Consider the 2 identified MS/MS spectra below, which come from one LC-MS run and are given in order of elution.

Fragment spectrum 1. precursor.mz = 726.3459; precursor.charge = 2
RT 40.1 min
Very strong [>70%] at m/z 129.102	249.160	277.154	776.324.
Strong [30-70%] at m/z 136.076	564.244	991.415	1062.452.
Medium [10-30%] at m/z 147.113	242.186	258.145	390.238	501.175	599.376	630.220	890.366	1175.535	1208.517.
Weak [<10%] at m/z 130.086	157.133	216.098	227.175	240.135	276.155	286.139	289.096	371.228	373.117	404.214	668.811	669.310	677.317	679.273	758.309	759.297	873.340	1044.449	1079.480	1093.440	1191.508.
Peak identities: 147.113 [y1 +K] | 276.155 [y2 +E] | 404.214 [y3 +Q] | 564.244 [y4 +C[Carbamidomethyl]] | 679.273 [y5 +D] | 776.324 [y6 +P] | 890.366 [y7 +N] | 991.415 [y8 +T] | 1062.452 [y9 +A] | 1175.535 [y10 +L] | 277.154 [b2 +YL] | 390.238 [b3 +L] | 129.102 [y1-H2O] | 130.086 [y1-NH3] | 258.145 [y2-H2O] | 758.309 [y6-H2O] | 759.297 [y6-NH3] | 873.340 [y7-NH3] | 1044.449 [y9-H2O] | 249.160 [a2] | 216.098 [int. TN] | 227.175 [int. LL] | 289.096 [int. C[Carbamidomethyl]Q] | 373.117 [int. PDC[Carbamidomethyl]] | 501.175 [int. PDC[Carbamidomethyl]Q] | 630.220 [int. PDC[Carbamidomethyl]QE] | 136.076 [Imm-Y]
Best candidate: YLLATNPDC[Carbamidomethyl]QEK
ID confidence: almost certain, 99%

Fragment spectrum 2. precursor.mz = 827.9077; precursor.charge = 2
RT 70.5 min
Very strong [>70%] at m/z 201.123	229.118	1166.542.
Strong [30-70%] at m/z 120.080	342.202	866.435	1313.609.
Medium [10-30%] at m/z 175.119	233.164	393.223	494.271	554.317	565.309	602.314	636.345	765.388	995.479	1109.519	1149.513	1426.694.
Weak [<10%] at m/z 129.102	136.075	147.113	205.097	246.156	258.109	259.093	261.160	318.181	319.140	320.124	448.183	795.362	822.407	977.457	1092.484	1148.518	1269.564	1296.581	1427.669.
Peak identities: 175.119 [y1 +R] | 246.156 [y2 +A] | 393.223 [y3 +F] | 494.271 [y4 +T] | 565.309 [y5 +A] | 636.345 [y6 +A] | 765.388 [y7 +E] | 866.435 [y8 +T] | 995.479 [y9 +E] | 1109.519 [y10 +N] | 1166.542 [y11 +G] | 1313.609 [y12 +F] | 1426.694 [y13 +L] | 229.118 [b2 +DI] | 342.202 [b3 +L] | 1149.513 [y11-NH3] | 1296.581 [y12-NH3] | 201.123 [a2] | 205.097 [int. FG] | 233.164 [int. LF-CO] | 261.160 [int. LF] | 318.181 [int. LFG] | 319.140 [int. FGN] | 448.183 [int. FGNE] | 120.080 [Imm-F]
Best candidate: DILFGNETEAATFAR
ID confidence: almost certain, 99%

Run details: Origin (species): Homo sapiens. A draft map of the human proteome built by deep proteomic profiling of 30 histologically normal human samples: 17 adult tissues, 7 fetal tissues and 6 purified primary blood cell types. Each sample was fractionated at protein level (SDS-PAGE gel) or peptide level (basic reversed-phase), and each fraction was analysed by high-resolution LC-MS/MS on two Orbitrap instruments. Conditions of this sample: clinical group: histologically normal; time: adult; material: B cells; extract: basic reversed-phase peptide fractionation; method: basic reversed-phase fractionation, LTQ Orbitrap Elite; fraction: 09. Fragment ions were generated by HCD.